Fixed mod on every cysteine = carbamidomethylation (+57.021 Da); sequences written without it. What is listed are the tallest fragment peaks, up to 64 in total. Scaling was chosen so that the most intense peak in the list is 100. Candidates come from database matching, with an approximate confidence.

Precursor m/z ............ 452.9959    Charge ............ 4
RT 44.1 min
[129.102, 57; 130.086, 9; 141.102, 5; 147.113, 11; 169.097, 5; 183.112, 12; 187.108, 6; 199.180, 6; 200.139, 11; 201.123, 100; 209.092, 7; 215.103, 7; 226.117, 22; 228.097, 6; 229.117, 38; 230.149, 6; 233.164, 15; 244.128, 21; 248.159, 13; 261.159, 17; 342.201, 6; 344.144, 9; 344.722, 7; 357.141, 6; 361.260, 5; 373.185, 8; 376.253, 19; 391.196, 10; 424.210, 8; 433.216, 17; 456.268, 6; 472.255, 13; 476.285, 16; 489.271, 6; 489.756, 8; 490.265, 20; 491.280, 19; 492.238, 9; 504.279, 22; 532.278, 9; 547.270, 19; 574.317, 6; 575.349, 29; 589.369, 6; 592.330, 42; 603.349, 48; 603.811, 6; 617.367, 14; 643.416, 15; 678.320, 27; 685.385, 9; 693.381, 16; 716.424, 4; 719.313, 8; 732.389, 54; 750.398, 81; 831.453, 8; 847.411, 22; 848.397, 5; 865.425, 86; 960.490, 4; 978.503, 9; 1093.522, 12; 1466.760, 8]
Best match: VDKFLIDLDGTTN[Deamidated]KTK
Certainty: near certain
Formula: C80H133N19O28; Error: -1.2 ppm; Share of listed intensity explained: 80%; Bonds covered: 14 of 15; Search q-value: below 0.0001; Species: Sordaria macrospora; Residues whose order the peaks leave open: V1-D2
Assigned peaks: y1 +K = 147.113, y2 +T = 248.159, y3 +K = 376.253, y4 +N[Deamidated] = 491.280, y5 +T = 592.330, y6 +T = 693.381, y7 +G = 750.398, y8 +D = 865.425, y8^2 = 433.216, y9 +L = 978.503, y9^2 = 489.756, y10 +D = 1093.522, y10^2 = 547.270, y11^2 +I = 603.811, y13 +FL = 1466.760, b2 +VD = 215.103, b4 +KF = 490.265, b5 +L = 603.349, b6 +I = 716.424, b7 +D = 831.453, y1-18 = 129.102, y1-17 = 130.086, y2-18 = 230.149, y5-18 = 574.317, y7-18 = 732.389, y8-18 = 847.411, y8-17 = 848.397, y8-18^2 = 424.210, y9-18 = 960.490, b4-18 = 472.255, a2 = 187.108, a5 = 575.349, int ID-28 = 201.123, int ID = 229.117, int FL-28 = 233.164, int DK = 244.128, int FL = 261.159, int LID = 342.201, int DLD = 344.144, int DKF = 391.196, int FLID = 489.271, int DKFL = 504.279

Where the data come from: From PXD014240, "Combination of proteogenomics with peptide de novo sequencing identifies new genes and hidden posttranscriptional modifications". This one is from Sordaria macrospora. Recorded for this sample: strain: R19027 (wild type); genotype: wild type; genome: PRJNA391581; material: mycelium; time: 7 days; medium: BMM liquid medium; method: trypsin digestion, pH 8. Proteins were proteolysed with trypsin.